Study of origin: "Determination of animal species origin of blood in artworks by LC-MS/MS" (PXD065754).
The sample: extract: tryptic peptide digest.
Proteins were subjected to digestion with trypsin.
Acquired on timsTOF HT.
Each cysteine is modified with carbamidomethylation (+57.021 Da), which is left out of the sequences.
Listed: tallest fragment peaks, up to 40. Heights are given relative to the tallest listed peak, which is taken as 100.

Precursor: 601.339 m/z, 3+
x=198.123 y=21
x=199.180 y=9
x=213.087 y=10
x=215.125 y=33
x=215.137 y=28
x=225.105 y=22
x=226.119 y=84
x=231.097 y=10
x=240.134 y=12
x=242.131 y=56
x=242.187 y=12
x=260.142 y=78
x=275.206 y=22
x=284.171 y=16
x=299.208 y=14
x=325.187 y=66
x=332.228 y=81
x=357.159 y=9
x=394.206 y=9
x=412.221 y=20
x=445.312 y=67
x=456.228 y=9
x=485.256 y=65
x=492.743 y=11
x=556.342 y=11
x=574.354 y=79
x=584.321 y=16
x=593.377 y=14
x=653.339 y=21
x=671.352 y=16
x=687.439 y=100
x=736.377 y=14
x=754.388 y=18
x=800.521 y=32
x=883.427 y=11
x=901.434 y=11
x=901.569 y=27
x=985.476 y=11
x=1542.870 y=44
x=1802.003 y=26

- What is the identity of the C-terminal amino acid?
  Lysine (K).

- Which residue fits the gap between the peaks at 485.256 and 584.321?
  Delta = 99.065; match: valine (V) (residue mass 99.068).

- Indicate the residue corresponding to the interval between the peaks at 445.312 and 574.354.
  For a gap of 129.042, the match is glutamate (E), with residue mass 129.043.

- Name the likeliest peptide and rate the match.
  * KMPQVSTETLLEIGKK [99%]

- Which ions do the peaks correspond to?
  {"internal-PQ-CO": 198.12, "internal-TE-H2O": 213.09, "internal-TL": 215.14, "internal-PQ": 226.12, "internal-TE": 231.10, "b2-H2O": 242.13, "b2": 260.14, "y2": 275.21, "internal-IGK": 299.21, "internal-PQV": 325.19, "y3": 332.23, "internal-MPQ": 357.16, "internal-PQVS": 412.22, "y4": 445.31, "internal-MPQV": 456.23, "b4": 485.26, "b9-H2O(2+)": 492.74, "y5-H2O": 556.34, "y5": 574.35, "b5": 584.32, "b6-H2O": 653.34, "b6": 671.35, "y6": 687.44, "b7-H2O": 754.39, "y7": 800.52, "b8-H2O": 883.43, "b8": 901.43, "y8": 901.57, "y14": 1542.87, "prec": 1802.00}